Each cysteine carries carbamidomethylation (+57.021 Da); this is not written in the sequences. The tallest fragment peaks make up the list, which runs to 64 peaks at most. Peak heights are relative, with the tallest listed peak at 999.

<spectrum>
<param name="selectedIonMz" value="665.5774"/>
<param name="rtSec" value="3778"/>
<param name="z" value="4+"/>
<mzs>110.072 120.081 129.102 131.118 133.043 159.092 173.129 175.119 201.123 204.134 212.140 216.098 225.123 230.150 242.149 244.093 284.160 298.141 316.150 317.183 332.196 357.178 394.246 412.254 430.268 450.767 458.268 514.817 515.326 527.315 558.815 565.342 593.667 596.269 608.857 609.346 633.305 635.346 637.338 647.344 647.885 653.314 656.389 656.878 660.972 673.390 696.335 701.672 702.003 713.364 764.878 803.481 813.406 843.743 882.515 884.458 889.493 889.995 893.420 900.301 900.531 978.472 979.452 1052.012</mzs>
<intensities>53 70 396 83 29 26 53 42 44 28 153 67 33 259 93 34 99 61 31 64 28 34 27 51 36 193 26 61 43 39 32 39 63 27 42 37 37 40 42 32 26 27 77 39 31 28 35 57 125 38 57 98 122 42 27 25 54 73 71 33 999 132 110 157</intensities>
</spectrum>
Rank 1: IQDSIFGLCPHMTEDNKDLIQGK [almost certain]
Modified residues: only the fixed ones; Theoretical neutral mass: 2658.2782 Da; Mass error: +0.9 ppm; Bonds covered: 11 of 22; Source protein: Protein disulfide-isomerase A3 (Pdia3, P27773); Precursor neutral mass: 2658.280 Da; Termini: one end was not made by the enzyme
Fragment matches: [(110.072, "immonium H"), (120.081, "immonium F"), (129.102, "y1-H2O"), (133.043, "immonium C(cam)"), (204.134, "y2"), (225.123, "b2-NH3"), (242.149, "b2"), (332.196, "y3"), (357.178, "b3"), (458.268, "y8++"), (673.390, "y6"), (701.672, "y18+++"), (702.003, "y18+++ iso1"), (764.878, "y13++"), (813.406, "y14++"), (893.420, "y15++"), (978.472, "y17++"), (1052.012, "y18++")]

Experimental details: This one is from Mus musculus. Experimental condition: material: primary myoblasts; genotype: floxed control (Tnf flox); time: 2 days differentiation; extract: cytoplasmic protein fraction. Digestion: trypsin. Recorded with HCD fragmentation (instrument: Orbitrap Exploris 480).